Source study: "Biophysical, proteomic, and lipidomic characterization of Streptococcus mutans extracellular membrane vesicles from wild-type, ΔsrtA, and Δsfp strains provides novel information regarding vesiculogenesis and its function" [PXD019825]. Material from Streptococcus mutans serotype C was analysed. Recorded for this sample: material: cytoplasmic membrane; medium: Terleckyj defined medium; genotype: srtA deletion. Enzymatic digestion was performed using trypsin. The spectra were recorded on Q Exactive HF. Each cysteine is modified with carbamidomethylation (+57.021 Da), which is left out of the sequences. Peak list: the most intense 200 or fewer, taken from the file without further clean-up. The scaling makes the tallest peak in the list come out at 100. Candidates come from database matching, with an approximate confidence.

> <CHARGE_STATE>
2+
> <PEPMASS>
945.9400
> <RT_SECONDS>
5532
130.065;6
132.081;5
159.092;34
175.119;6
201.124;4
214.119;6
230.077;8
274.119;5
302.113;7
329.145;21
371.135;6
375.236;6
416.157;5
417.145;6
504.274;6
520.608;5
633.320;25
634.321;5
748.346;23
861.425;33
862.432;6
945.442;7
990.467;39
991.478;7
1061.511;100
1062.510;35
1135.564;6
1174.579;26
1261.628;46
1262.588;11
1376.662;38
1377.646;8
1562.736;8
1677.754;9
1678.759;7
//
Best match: VNDWN[Deamidated]SIAEIDEESIR - high
Mods: deamidation on N5
Elemental formula: C80H123N21O32
Precursor error: +0.6 ppm
Backbone bonds with an ion: 13 of 15
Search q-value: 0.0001
Protein's organism: Streptococcus mutans
Peak assignments:
- y_1 +R, 175.119
- y_3 +SI, 375.236
- y_4 +E, 504.274
- y_5 +E, 633.320
- y_6 +D, 748.346
- y_7 +I, 861.425
- y_8 +E, 990.467
- y_9 +A, 1061.511
- y_10 +I, 1174.579
- y_11 +S, 1261.628
- y_12 +N[Deamidated], 1376.662
- y_13 +W, 1562.736
- y_14 +D, 1677.754
- b_2 +VN, 214.119
- b_3 +D, 329.145
- internal SI, 201.124
- internal ND, 230.077
- internal DW-CO, 274.119
- internal DW, 302.113
- internal NDW, 416.157
- imm W, 159.092
- y_5+i, 634.321
- y_7+i, 862.432
- y_8+i, 991.478
- y_9+i, 1062.510
- y_14+i, 1678.759